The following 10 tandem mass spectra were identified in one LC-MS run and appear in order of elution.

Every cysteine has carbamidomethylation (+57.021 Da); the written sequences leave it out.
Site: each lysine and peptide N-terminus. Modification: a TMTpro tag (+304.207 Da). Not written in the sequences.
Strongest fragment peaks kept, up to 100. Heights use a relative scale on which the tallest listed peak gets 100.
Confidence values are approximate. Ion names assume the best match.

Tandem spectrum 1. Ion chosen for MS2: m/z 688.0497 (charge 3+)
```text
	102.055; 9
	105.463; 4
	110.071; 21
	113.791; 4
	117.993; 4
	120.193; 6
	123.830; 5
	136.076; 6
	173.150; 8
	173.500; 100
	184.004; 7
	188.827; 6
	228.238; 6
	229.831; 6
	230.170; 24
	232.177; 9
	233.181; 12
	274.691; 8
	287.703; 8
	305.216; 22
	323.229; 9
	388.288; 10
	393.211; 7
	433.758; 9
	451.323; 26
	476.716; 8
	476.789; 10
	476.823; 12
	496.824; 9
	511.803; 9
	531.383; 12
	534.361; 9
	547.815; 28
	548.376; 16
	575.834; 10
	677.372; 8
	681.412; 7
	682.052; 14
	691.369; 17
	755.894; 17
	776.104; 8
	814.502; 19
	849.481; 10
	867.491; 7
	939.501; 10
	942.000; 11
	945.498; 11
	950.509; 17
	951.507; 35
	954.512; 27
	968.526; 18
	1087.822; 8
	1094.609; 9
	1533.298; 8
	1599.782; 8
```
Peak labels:
y1 +K 451.323
y3 +ET 681.412
y5 +GE 867.491
y6 +T 968.526
b2^2 +LR 287.703
b4^2 +YE 433.758
b6 +ID 1094.609
b6^2 547.815
b9^2 +TGE 691.369
b10^2 +E 755.894
y2-H2O 534.361
y6-H2O 950.509
y6-NH3 951.507
b4-NH3 849.481
precursor-H2O^3 682.052
immonium E 102.055
immonium Y 136.076
cleaved tag 305.216
Suggested sequence: LRYEIDTGEETK
Posterior probability: 0.99
Also possible: none
Intensity explained: 37% | Bonds covered: 7 of 11 | Protein: Heat shock 70 kDa protein 14 (Hspa14, Q99M31) | Species: Mus musculus

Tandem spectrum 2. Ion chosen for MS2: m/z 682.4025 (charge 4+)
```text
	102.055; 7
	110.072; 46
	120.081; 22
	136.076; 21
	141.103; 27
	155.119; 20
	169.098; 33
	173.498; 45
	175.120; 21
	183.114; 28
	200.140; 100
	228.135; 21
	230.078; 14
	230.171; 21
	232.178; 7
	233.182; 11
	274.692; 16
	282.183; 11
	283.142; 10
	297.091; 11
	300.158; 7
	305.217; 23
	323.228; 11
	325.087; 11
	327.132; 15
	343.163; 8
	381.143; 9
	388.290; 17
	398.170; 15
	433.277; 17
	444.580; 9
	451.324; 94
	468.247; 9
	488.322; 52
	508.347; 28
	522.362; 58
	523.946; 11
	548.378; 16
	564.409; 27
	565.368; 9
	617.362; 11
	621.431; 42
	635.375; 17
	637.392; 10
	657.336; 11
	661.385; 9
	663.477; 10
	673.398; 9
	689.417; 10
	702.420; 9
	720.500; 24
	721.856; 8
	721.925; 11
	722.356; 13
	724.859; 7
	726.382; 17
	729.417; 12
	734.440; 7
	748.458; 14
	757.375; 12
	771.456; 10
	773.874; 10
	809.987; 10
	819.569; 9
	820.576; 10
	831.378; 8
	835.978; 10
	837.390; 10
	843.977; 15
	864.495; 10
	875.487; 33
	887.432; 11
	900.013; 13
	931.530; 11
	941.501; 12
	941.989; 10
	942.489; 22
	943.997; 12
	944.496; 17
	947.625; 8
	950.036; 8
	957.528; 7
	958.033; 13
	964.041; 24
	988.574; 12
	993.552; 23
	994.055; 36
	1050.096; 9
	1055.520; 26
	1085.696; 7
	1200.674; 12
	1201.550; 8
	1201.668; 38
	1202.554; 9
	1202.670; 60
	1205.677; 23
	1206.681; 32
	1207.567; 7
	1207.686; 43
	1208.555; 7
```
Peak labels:
y1 +K 451.324
y2 +I 564.409
y3 +V 663.477
b11^2 721.925
b12^2 +V 771.456
b13^2 +E 835.978
b14^2 +G 864.495
b15^2 +A 900.013
b16^2 +Q 964.041
immonium E 102.055
immonium H 110.072
cleaved tag 305.217
Suggested sequence: DALVRPLTSQGVEGAQHVIK
Posterior probability: 0.90
Also possible: none
Intensity explained: 15% | Bonds covered: 9 of 19 | Protein: Replication factor C subunit 1 (Rfc1, P35601) | Species: Mus musculus

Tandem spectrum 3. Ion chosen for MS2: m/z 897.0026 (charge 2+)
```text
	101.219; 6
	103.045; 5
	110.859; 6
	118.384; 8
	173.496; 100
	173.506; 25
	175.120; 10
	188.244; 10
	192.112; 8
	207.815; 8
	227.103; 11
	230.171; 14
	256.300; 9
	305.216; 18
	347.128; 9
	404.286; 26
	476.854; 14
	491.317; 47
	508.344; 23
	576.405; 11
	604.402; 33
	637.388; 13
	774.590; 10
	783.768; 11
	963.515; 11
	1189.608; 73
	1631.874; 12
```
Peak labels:
y2 +GK 508.344
y3 +E 637.388
y5 +YY 963.515
y7 +PE 1189.608
b1 +V 404.286
b2 +S 491.317
b3 +I 604.402
a3 576.405
internal-PE 227.103
cleaved tag 305.216
Suggested sequence: VSIPEYYEGK
Posterior probability: 0.99
Also possible: none
Intensity explained: 50% | Bonds covered: 6 of 9 | Protein: Fatty acyl-CoA reductase 1 (Far1, Q922J9) | Species: Mus musculus

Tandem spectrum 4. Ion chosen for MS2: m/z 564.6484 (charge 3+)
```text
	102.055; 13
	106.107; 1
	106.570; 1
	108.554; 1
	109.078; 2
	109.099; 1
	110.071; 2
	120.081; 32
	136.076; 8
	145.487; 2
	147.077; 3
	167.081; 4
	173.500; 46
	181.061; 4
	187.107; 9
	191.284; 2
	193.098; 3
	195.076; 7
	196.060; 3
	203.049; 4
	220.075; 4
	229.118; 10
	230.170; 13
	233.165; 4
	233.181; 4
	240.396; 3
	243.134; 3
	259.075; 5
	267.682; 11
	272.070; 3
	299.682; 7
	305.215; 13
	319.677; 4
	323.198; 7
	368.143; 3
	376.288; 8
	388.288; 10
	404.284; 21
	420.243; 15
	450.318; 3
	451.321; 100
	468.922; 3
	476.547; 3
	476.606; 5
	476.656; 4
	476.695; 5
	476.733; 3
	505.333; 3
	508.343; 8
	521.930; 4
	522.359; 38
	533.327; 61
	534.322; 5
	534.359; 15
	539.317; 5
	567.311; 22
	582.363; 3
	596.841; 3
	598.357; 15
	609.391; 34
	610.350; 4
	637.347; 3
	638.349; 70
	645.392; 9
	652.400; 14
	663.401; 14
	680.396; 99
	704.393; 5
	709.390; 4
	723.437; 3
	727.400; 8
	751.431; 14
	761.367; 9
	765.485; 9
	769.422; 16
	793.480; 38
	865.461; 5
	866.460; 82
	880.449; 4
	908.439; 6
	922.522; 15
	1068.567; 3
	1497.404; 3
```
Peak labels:
y1 +K 451.321
y2 +M[+15.9949] 598.357
y2^2 299.682
y3 +E 727.400
b1 +D 420.243
b2 +F 567.311
b3 +A 638.349
b4 +L 751.431
b5 +D 866.460
y2-CH4SO 534.359
y2-CH4SO^2 267.682
y3-CH4SO 663.401
y3-H2O 709.390
a2 539.317
a3 610.350
a4 723.437
immonium E 102.055
immonium F 120.081
cleaved tag 305.215
Suggested sequence: DFALDVEM[+15.9949]K
Posterior probability: 0.90
Also possible: none
Intensity explained: 42% | Bonds covered: 8 of 8 | Protein: Fibulin-2 (Fbln2, P37889) | Species: Mus musculus
Likely also present: VEFLECSAK/3 at m/z 564.31, with y2 522.359, b2 533.327, y3 609.391, b3 680.396, y4 769.422, b4 793.480, b5 922.522

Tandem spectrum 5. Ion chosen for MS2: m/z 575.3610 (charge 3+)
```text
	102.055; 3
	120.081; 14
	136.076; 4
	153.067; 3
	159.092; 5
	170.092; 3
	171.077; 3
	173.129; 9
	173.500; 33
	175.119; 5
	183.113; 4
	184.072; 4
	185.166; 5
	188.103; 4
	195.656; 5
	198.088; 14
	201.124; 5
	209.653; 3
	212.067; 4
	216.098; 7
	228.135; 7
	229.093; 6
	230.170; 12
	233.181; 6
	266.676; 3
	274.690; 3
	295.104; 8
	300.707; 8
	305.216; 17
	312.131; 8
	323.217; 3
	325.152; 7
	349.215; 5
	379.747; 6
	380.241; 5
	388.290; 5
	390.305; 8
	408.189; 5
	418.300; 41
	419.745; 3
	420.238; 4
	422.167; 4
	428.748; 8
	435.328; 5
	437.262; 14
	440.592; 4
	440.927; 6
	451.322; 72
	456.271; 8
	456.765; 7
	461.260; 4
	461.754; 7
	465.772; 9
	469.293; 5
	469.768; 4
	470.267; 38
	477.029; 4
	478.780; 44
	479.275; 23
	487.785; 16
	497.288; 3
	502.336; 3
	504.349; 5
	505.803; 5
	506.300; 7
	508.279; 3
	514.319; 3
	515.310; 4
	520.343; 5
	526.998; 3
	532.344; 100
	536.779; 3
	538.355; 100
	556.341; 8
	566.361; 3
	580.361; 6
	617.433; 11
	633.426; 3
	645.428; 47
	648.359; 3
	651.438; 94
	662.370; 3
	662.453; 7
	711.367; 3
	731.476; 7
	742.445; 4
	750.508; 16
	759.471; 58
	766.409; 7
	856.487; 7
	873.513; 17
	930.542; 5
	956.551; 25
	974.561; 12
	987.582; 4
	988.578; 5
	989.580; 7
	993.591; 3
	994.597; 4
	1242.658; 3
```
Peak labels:
y1 +K 451.322
y2 +S 538.355
y3 +L 651.438
y4 +V 750.508
b1 +L 418.300
b2 +N 532.344
b3 +L 645.428
b4 +N 759.471
b5 +N 873.513
b6 +T 974.561
y2-H2O 520.343
y3-H2O 633.426
b4-NH3 742.445
b5-NH3 856.487
b6-H2O 956.551
a1 390.305
a2 504.349
a3 617.433
a4 731.476
internal-TV-CO 173.129
internal-TV-H2O 183.113
internal-NT-CO 188.103
internal-NT-H2O 198.088
internal-TV 201.124
internal-NT 216.098
internal-NL 228.135
internal-NN 229.093
cleaved tag 305.216
Suggested sequence: LNLNNTVLSK
Posterior probability: 0.90
Also possible: none
Intensity explained: 59% | Bonds covered: 9 of 9 | Protein: Bifunctional glutamate/proline--tRNA ligase (Eprs1, Q8CGC7) | Species: Mus musculus

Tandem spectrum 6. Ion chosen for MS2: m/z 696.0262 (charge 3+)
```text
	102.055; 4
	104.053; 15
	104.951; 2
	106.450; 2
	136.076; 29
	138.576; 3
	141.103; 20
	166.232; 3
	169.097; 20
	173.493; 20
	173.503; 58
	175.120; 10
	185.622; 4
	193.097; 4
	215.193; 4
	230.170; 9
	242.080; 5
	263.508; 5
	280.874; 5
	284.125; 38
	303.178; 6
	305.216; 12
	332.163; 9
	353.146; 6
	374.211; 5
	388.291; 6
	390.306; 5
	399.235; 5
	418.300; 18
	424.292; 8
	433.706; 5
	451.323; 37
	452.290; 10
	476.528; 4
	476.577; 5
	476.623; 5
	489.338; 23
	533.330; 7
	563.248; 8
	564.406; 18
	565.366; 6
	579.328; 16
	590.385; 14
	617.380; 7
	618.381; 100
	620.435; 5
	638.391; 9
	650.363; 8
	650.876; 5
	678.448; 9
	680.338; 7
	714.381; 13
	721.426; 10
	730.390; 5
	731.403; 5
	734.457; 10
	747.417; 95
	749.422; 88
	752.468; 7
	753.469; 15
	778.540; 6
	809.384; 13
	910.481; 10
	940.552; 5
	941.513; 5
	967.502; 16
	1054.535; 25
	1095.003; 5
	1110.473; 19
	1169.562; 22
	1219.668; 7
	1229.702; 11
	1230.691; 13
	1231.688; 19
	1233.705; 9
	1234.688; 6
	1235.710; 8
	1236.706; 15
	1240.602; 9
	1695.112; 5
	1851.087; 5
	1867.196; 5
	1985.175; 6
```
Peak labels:
y1 +R 175.120
y3 +GA 303.178
y5 +YL 579.328
y6 +A 650.363
y7 +P 747.417
y7^2 374.211
y8 +Y 910.481
y9 +G 967.502
y10 +S 1054.535
y11 +D 1169.562
y12 +A 1240.602
b1 +L 418.300
b2 +A 489.338
b3 +E 618.381
b4 +M 749.422
y4-NH3 399.235
y7-NH3 730.390
b4-H2O 731.403
a1 390.306
a3 590.385
a4 721.426
internal-PA-CO 141.103
internal-PA 169.097
internal-PAD 284.125
internal-YPA 332.163
immonium E 102.055
immonium M 104.053
immonium Y 136.076
cleaved tag 305.216
Suggested sequence: LAEMPADSGYPAYLGAR
Posterior probability: 0.99
Also possible: none
Intensity explained: 56% | Bonds covered: 14 of 16 | Protein: V-type proton ATPase catalytic subunit A (Atp6v1a, P50516) | Species: Mus musculus

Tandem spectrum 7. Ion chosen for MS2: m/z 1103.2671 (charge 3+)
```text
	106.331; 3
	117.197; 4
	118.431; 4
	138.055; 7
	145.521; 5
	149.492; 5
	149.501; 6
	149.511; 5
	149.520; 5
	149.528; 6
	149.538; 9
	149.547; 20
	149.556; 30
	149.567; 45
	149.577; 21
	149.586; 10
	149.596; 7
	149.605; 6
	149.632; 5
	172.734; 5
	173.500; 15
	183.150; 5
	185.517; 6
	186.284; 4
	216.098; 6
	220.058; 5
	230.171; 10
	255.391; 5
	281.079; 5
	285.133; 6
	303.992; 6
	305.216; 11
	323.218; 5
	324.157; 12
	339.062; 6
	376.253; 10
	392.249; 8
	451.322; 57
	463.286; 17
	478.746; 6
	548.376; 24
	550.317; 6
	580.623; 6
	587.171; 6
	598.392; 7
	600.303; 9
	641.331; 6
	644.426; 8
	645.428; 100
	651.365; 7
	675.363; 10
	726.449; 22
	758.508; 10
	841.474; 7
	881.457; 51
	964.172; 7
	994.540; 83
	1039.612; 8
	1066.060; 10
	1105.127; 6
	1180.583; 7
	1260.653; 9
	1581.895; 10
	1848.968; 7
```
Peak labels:
y1 +K 451.322
y2 +P 548.376
y3 +P 645.428
y3^2 323.218
y4 +L 758.508
b1 +A 376.253
b2 +S 463.286
b3 +S 550.317
b4 +T 651.365
b6 +TE 881.457
b7 +L 994.540
internal-SQ 216.098
internal-PPE 324.157
internal-PPEYL 600.303
internal-PLSQQS 641.331
cleaved tag 305.216
Suggested sequence: ASSTTELPPEYLTSPLSQQSQLPPK
Posterior probability: 0.90
Also possible: none
Intensity explained: 49% | Bonds covered: 10 of 24 | Protein: Hepatocyte growth factor-regulated tyrosine kinase substrate (Hgs, Q99LI8) | Species: Mus musculus
Likely also present: SAPDFTATAVVDGAFK/2 at m/z 1103.11, with y2 598.392, b4 675.363, y4 726.449, y5 841.474, y7 1039.612

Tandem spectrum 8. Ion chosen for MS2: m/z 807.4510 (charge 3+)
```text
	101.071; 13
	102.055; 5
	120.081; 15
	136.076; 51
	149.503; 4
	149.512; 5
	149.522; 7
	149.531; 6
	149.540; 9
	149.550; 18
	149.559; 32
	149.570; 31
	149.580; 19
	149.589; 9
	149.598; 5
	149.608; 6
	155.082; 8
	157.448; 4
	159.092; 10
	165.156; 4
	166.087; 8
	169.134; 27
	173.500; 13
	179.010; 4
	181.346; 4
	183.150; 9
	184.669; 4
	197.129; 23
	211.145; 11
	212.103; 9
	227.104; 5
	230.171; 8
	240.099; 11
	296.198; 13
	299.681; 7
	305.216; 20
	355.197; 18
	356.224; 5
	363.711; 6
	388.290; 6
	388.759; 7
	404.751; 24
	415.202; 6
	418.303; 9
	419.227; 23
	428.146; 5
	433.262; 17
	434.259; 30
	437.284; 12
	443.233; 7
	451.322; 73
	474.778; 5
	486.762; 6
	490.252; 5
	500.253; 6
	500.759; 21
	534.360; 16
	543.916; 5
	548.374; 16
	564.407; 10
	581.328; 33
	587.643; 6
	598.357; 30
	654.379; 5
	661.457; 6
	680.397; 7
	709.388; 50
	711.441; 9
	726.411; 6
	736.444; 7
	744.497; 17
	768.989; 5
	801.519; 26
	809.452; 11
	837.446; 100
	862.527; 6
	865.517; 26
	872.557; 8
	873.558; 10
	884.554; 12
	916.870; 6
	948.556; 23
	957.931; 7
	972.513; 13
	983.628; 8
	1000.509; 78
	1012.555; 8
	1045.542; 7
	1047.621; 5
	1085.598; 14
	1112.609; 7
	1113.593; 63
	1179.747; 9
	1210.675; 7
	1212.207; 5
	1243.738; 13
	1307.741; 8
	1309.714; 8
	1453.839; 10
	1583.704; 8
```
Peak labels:
y1 +K 451.322
y2 +M[+15.9949] 598.357
y2^2 299.681
y3 +L 711.441
y3^2 356.224
y4^2 +P 404.751
y5 +G 865.517
y5^2 433.262
y6 +M[+15.9949] 1012.555
y9 +PVV 1307.741
y9^2 654.379
b1 +E 434.259
b2 +F 581.328
b3 +Q 709.388
b4 +Q 837.446
b5 +Y 1000.509
b6 +L 1113.593
b8 +PV 1309.714
y2-CH4SO 534.360
y4-CH4SO 744.497
y5-CH4SO 801.519
y6-CH4SO 948.556
y7-CH4SO 1047.621
y9-CH4SO 1243.738
a4 809.452
a5 972.513
a6 1085.598
precursor^2 1210.675
internal-GP 155.082
internal-PV-CO 169.134
internal-LP-CO 183.150
internal-PV 197.129
internal-LP 211.145
internal-PVV 296.198
internal-M[+15.9949]GPL 415.202
internal-PVVM[+15.9949] 443.233
internal-PVVM[+15.9949]G 500.253
immonium Q 101.071
immonium E 102.055
immonium F 120.081
immonium Y 136.076
cleaved tag 305.216
Suggested sequence: EFQQYLPVVM[+15.9949]GPLM[+15.9949]K
Posterior probability: 0.90
Also possible: none
Intensity explained: 64% | Bonds covered: 13 of 14 | Protein: Importin-5 (Ipo5, Q8BKC5) | Species: Mus musculus

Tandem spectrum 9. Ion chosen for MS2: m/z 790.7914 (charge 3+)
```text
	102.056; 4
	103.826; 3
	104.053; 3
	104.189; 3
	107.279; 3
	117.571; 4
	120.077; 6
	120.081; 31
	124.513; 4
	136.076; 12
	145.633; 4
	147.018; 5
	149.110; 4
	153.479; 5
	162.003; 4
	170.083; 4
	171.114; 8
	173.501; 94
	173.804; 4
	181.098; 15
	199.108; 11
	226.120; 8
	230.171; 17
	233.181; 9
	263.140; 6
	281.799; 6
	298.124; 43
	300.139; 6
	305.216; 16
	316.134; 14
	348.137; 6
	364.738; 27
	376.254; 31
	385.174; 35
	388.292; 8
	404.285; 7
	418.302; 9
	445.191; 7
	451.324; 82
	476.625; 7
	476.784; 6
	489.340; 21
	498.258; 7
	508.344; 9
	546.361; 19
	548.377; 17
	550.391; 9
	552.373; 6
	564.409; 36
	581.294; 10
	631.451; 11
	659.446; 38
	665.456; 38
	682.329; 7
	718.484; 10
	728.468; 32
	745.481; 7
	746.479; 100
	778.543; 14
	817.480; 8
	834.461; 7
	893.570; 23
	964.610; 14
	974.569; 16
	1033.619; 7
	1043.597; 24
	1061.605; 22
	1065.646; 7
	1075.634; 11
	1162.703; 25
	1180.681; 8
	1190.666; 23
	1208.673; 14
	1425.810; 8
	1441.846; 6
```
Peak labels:
y1 +K 451.324
y2 +L 564.409
y3 +T 665.456
y4 +L 778.543
y5 +D 893.570
y6 +A 964.610
y7 +T 1065.646
y8 +P 1162.703
b1 +A 376.254
b2 +I 489.340
b3 +G 546.361
b4 +L 659.446
b5 +S 746.479
b7 +PM 974.569
b8 +S 1061.605
b9 +F 1208.673
b5-H2O 728.468
b8-H2O 1043.597
b9-H2O 1190.666
a4 631.451
a5 718.484
a9 1180.681
internal-IG 171.114
internal-PT-H2O 181.098
internal-PT 199.108
internal-SPM-H2O 298.124
internal-SPM 316.134
internal-PTAD 385.174
internal-PTADL 498.258
immonium M 104.053
immonium F 120.081
cleaved tag 305.216
Suggested sequence: AIGLSPMSFPTADLTLK
Posterior probability: 0.99
Also possible: none
Intensity explained: 66% | Bonds covered: 15 of 16 | Protein: Protein PRRC2B (Prrc2b, Q7TPM1) | Species: Mus musculus

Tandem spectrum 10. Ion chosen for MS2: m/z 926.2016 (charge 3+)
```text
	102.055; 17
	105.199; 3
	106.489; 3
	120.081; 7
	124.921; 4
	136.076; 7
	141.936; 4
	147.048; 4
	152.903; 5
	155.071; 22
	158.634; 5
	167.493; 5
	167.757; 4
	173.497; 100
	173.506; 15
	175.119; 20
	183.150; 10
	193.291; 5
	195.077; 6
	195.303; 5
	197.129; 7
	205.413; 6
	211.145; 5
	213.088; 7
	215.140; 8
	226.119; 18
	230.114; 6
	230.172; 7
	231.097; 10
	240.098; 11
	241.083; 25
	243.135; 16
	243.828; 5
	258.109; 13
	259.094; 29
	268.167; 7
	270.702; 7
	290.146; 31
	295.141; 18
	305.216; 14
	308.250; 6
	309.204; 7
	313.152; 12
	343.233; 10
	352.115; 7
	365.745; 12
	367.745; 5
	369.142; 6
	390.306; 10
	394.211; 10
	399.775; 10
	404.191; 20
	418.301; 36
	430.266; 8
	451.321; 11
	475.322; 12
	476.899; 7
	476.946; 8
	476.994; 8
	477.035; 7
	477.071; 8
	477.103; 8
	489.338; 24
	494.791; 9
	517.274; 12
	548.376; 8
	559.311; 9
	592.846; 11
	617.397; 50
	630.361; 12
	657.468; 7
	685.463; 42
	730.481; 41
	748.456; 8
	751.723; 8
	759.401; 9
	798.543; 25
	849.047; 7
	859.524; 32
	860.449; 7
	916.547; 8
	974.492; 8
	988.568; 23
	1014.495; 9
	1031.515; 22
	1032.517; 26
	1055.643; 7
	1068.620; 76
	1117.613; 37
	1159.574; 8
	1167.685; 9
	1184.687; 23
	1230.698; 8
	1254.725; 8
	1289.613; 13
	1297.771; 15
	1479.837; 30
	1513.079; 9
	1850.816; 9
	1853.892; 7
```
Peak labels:
y1 +R 175.119
y11 1068.620
y12 +V 1167.685
y13 +S 1254.725
y15 +PQ 1479.837
b1 +L 418.301
b2 +G 475.322
b4 +PL 685.463
b5 +L 798.543
b7 +EQ 1055.643
b8 +E 1184.687
b9 +I 1297.771
a1 390.306
a4 657.468
internal-GPL 268.167
internal-PQS-H2O 295.141
internal-PQS 313.152
immonium E 102.055
cleaved tag 305.216
Suggested sequence: LGPLLEQEIPQSVPGVQTLLGAGR
Posterior probability: 0.90
Also possible: none
Intensity explained: 28% | Bonds covered: 11 of 23
Likely also present: IAQLEEELEEEQGNTELINDR/3 at m/z 926.13, with y2 290.146, y3 404.191, b2 489.338, y4 517.274, b3 617.397, y5 630.361, b4 730.481, y6 759.401, b5 859.524, y7 860.449, y8 974.492, b6 988.568, y9 1031.515, b7 1117.613, y10 1159.574, b8 1230.698

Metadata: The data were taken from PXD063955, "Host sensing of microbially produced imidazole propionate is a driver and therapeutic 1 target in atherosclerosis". Taxon: Mus musculus. Cells lysed in 2% SDS/TCEP buffer with protease and phosphatase inhibitors, boiled, clarified; protein digested and analysed by LC-MS/MS on an Orbitrap Fusion, likely isobaric-labelled multiplexes with peptide fractions. Peptides were generated by digestion with trypsin. Instrument used: Orbitrap Fusion. Fragmentation used: HCD.